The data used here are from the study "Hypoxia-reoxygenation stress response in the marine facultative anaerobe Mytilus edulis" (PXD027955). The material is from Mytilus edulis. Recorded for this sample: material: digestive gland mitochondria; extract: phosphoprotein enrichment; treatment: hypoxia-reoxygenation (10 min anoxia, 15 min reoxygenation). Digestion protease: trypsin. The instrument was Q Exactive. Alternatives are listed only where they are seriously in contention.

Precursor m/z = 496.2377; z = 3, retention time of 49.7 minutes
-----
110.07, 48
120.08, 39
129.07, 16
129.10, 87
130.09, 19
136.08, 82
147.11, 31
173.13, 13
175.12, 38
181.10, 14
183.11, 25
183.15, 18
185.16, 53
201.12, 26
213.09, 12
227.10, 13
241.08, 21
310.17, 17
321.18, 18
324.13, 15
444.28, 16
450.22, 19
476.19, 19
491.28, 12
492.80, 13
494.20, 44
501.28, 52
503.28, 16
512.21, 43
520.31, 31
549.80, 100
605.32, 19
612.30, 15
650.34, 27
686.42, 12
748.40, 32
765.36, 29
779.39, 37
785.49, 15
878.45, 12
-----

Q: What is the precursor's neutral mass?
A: From (m/z − 1.00728) × 3 we get 1485.691 Da.

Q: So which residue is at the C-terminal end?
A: K = lysine.

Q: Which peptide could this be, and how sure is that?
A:
  HGESTPLDTVESSK (confidence 99%)

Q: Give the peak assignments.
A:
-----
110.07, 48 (H immonium)
120.08, 39 (?)
129.07, 16 (?)
129.10, 87 (y1-H2O+)
130.09, 19 (y1-NH3+)
136.08, 82 (?)
147.11, 31 (y1+)
173.13, 13 (?)
175.12, 38 (?)
181.10, 14 (?)
183.11, 25 (?)
183.15, 18 (?)
185.16, 53 (?)
201.12, 26 (?)
213.09, 12 (?)
227.10, 13 (?)
241.08, 21 (?)
310.17, 17 (?)
321.18, 18 (y3+)
324.13, 15 (b3+)
444.28, 16 (?)
450.22, 19 (y4+)
476.19, 19 (?)
491.28, 12 (?)
492.80, 13 (?)
494.20, 44 (b5-H2O+)
501.28, 52 (?)
503.28, 16 (?)
512.21, 43 (b5+)
520.31, 31 (?)
549.80, 100 (?)
605.32, 19 (?)
612.30, 15 (?)
650.34, 27 (y6+)
686.42, 12 (?)
748.40, 32 (?)
765.36, 29 (y7+)
779.39, 37 (?)
785.49, 15 (?)
878.45, 12 (y8+)
-----

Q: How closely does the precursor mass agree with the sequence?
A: Expected m/z 496.2388; deviation -2.3 ppm.